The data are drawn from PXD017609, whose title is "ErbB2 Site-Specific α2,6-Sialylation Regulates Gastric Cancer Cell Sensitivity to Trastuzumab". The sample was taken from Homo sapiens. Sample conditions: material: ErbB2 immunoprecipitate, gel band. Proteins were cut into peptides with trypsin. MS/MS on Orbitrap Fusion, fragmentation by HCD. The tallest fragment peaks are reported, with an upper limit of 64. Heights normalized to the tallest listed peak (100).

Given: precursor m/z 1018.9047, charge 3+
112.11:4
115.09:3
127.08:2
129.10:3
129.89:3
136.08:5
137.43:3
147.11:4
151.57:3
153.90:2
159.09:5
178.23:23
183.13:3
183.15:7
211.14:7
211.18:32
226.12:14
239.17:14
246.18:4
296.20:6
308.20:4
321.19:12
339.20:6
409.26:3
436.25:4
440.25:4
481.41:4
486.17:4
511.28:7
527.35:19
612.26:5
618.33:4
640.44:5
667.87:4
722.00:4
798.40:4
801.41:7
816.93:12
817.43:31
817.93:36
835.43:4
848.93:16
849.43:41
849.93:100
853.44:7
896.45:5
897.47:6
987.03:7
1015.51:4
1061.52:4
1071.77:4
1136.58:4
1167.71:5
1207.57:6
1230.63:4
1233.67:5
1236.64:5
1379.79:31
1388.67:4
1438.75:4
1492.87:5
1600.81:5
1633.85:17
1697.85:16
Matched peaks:
147.11 → y1
527.35 → y5
640.44 → y6
1167.71 → y11
1379.79 → y13
1492.87 → y14
239.17 → b2
296.20 → b3
440.25 → b5
511.28 → b6
129.10 → y1-H2O
211.18 → a2
612.26 → int(PDGENV)
136.08 → Imm-Y
159.09 → Imm-W
Sequence: (+26)-VLGSGAFGTVYKGIWIPDGENVKIPVAIK, 0.35
Observed mass: 3053.692 Da